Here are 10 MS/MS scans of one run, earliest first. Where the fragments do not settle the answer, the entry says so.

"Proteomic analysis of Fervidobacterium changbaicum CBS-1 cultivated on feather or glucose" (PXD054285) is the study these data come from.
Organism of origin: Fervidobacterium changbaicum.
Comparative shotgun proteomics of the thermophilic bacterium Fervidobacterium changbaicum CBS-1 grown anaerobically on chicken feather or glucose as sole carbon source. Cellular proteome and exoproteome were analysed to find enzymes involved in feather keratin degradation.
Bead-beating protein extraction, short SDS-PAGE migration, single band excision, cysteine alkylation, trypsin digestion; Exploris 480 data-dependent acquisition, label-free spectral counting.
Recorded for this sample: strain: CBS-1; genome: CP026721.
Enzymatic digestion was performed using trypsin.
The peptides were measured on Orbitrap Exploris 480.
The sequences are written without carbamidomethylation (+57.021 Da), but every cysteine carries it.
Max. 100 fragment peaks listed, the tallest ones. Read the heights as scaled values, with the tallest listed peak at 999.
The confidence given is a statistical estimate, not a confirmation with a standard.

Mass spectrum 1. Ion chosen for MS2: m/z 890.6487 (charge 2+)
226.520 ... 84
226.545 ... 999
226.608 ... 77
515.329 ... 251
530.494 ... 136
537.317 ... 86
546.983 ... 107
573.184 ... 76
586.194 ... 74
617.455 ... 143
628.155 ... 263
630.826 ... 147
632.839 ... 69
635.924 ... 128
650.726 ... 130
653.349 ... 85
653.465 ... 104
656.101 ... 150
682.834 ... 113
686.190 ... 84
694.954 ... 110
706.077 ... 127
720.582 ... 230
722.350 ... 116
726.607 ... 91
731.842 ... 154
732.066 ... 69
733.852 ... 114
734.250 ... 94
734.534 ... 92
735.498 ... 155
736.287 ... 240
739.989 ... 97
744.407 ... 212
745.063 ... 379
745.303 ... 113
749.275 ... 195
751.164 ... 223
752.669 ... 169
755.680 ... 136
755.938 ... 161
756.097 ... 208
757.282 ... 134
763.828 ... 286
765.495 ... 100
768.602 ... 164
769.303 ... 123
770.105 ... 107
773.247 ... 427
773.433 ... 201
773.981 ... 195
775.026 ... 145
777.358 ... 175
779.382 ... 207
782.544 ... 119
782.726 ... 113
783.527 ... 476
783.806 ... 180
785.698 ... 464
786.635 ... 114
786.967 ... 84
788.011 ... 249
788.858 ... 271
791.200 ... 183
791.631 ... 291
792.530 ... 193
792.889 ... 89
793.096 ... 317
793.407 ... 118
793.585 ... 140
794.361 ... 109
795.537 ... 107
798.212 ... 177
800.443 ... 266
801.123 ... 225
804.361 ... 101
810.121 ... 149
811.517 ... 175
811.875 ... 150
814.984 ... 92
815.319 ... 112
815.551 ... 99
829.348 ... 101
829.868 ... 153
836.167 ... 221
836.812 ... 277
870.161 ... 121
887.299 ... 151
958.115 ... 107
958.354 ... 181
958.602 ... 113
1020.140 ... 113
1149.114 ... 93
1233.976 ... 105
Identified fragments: none
Assignment: no peptide assigned

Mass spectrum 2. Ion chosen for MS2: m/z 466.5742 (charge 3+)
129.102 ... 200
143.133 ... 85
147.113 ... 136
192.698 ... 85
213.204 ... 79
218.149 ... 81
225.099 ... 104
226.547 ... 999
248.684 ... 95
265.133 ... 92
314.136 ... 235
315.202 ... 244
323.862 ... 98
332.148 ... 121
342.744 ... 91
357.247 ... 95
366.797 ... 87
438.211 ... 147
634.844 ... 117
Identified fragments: {"y_1 +K": 147.113, "y_2 +A": 218.149, "y_3 +P": 315.202, "b_3 +GHH": 332.148, "y_1-H2O": 129.102, "b_3-H2O": 314.136}
Assignment: GHHPQSPWGVPAK
Confidence: 90%
Theoretical neutral mass: 1396.7000 Da

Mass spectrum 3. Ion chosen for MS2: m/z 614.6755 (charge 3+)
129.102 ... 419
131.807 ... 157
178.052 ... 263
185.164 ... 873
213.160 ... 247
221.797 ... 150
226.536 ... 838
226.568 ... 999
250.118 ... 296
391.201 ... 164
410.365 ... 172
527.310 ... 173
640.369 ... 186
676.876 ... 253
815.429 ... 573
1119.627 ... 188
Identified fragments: {"y_5": 640.369, "y_11 2+": 676.876, "y_13 2+ +NY": 815.429, "b_2 +LV": 213.160, "y_1-H2O": 129.102, "a_2": 185.164, "internal NYL": 391.201}
Assignment: LVNYLKENIDKHEVK
Confidence: 60%

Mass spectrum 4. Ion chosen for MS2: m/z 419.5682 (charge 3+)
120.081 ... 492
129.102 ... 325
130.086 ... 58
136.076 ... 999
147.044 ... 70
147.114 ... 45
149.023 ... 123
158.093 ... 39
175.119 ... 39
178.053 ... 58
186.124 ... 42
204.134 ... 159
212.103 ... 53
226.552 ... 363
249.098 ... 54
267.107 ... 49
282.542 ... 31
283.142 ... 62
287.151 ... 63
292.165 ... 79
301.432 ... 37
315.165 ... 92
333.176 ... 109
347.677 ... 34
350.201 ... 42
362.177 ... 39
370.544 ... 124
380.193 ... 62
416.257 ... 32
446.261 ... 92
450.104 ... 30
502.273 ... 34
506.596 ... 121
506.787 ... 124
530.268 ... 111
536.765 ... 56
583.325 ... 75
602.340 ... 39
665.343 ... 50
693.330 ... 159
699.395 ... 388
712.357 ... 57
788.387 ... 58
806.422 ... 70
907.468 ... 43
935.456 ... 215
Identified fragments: {"y_1 +R": 175.119, "y_3 +QI": 416.257, "y_4 +W": 602.340, "y_5 +P": 699.395, "y_5 2+": 350.201, "y_8 2+ +NAK": 506.787, "y_9 3+ +P": 370.544, "y_1-NH3": 158.093, "internal PNA": 283.142, "immonium F": 120.081}
Assignment: FPNAKPWQIR
Confidence: 99%
Theoretical neutral mass: 1255.6826 Da

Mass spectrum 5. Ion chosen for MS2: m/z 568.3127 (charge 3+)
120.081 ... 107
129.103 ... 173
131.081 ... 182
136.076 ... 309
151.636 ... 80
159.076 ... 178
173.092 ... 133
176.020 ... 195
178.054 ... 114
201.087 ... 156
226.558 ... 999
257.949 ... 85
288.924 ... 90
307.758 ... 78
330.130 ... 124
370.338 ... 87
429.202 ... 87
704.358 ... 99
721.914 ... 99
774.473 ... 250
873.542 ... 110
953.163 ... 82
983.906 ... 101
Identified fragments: {"y_7": 774.473, "y_8 +V": 873.542, "b_2 +GT": 159.076, "y_1-H2O": 129.103, "a_2": 131.081}
Assignment: GTAEEVAATVGIDITKK
Confidence: 60%

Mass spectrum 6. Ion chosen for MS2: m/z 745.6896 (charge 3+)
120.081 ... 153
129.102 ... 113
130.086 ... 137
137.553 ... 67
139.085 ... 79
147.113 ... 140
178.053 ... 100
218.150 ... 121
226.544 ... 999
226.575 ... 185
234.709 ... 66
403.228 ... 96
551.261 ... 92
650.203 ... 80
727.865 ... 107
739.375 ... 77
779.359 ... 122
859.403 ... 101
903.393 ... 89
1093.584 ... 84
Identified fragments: none
Assignment: unknown

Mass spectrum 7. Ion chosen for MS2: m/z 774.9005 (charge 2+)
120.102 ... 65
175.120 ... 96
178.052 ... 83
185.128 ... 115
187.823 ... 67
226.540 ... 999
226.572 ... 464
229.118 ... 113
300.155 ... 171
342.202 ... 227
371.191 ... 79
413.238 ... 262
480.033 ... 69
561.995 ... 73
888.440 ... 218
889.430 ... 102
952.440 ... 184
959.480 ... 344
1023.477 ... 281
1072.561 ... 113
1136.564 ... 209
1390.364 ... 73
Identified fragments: {"y_1 +R": 175.120, "y_8": 952.440, "y_9 +A": 1023.477, "y_10 +I": 1136.564, "b_2 +ID": 229.118, "b_3 +L": 342.202, "b_4 +A": 413.238, "y_8-CH4SO": 888.440, "y_9-CH4SO": 959.480, "y_10-CH4SO": 1072.561, "internal DLA": 300.155}
Assignment: IDLAIAGM[+15.9949]TITEER
Confidence: 90%
Theoretical neutral mass: 1547.7865 Da

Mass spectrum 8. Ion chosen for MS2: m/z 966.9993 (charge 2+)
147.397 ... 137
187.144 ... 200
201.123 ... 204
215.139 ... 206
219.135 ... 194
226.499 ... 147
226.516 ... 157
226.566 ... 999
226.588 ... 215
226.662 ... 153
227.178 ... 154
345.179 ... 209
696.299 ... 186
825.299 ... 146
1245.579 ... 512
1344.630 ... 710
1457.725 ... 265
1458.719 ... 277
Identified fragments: none
Assignment: no peptide assigned

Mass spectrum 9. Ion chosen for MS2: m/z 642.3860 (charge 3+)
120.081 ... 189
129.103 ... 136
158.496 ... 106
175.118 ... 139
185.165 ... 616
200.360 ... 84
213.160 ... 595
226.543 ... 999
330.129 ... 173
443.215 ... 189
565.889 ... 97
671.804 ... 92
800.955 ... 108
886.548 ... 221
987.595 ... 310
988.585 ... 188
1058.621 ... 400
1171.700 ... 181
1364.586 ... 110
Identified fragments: {"y_1 +R": 175.118, "y_9": 886.548, "y_10 +T": 987.595, "y_11 +A": 1058.621, "y_12 +L": 1171.700, "b_2 +VL": 213.160, "a_2": 185.165, "internal VDD": 330.129, "internal IVDD": 443.215}
Assignment: VLIVDDVLATGGTALALKR
Confidence: 90%
Theoretical neutral mass: 1924.1357 Da

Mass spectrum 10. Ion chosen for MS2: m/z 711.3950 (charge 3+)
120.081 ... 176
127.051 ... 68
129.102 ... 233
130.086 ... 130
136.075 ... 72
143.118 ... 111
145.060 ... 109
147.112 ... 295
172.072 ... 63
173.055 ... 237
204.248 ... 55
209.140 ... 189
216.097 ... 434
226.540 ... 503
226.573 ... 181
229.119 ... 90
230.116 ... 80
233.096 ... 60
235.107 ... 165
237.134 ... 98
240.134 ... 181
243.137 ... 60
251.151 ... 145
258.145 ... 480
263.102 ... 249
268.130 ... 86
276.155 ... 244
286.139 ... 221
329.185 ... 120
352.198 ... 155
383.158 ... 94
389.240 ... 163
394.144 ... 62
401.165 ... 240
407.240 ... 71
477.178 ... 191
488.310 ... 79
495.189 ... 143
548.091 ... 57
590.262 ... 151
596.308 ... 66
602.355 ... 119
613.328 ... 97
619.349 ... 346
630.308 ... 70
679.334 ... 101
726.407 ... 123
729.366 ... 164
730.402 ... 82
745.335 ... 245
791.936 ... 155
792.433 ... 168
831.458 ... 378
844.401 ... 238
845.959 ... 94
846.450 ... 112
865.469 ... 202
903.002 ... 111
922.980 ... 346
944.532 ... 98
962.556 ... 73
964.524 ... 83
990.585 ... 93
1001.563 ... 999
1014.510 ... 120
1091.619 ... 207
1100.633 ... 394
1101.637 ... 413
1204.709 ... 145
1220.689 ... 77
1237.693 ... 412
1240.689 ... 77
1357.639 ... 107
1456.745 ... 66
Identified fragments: {"y_1 +K": 147.112, "y_9": 990.585, "y_10 +T": 1091.619, "y_11 +L": 1204.709, "y_16 2+": 845.959, "b_2 +TN": 216.097, "b_3 +I": 329.185, "y_1-H2O": 129.102, "y_1-NH3": 130.086, "immonium F": 120.081}
Assignment: TNIIGTDNVLTAAIEFGVRK
Confidence: 90%
Theoretical neutral mass: 2131.1637 Da
Likely interfering peptide: DGIDFMTIHVGITQNVLEK, charge 3, m/z 710.70; its peaks: b_2 173.055, y_2 276.155, b_3 286.139, y_3 389.240, b_4 401.165, y_4 488.310, y_5 602.355, y_7 831.458, y_9 1001.563, y_10 1100.633, y_11 1237.693